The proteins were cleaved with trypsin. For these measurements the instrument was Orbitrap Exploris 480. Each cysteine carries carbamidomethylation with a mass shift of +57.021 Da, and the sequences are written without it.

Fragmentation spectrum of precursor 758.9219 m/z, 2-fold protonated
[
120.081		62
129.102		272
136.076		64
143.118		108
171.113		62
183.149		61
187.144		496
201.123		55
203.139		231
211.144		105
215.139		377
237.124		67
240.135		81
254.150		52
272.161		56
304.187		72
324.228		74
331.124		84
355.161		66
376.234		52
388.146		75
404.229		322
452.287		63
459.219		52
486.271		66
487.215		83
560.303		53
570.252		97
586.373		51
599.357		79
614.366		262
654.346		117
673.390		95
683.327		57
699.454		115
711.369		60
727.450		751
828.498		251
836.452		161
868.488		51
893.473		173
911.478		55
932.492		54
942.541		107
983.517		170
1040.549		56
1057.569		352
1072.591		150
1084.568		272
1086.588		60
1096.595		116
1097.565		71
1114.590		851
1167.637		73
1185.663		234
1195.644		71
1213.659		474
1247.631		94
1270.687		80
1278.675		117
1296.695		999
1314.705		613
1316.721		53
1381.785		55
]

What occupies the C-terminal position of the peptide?
A, alanine.

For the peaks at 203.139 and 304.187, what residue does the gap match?
Gap 101.048: threonine (T), residue mass 101.048.

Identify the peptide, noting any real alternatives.
- KFGAPLITNDGVTIA (secure)

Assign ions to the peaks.
203.139 [y(2)], 304.187 [y(3)], 404.229 [b(4)], 614.366 [b(6)], 727.450 [b(7)], 828.498 [b(8)], 942.541 [b(9)], 1057.569 [b(10)], 1114.590 [b(11)], 1213.659 [b(12)], 1314.705 [b(13)], 1167.637 [y(12)-NH3], 1040.549 [b(10)-NH3], 1097.565 [b(11)-NH3], 1195.644 [b(12)-H2O], 1296.695 [b(13)-H2O], 376.234 [a(4)], 586.373 [a(6)], 699.454 [a(7)], 1086.588 [a(11)], 1185.663 [a(12)], 183.149 [int(PL-CO)], 187.144 [int(IT-CO)], 201.123 [int(VT)], 211.144 [int(PL)], 215.139 [int(IT)], 324.228 [int(PLI)], 331.124 [int(TND)], 388.146 [int(TNDG)], 654.346 [int(PLITND)], 120.081 [imm. F]

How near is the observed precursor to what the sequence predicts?
The calculated m/z comes out at 758.9221, for an error of -0.3 ppm.

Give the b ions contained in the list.
b4, b6, b7, b8, b9, b10, b11, b12 and b13.

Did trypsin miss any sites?
No cut occurred after K1, so the count is 1.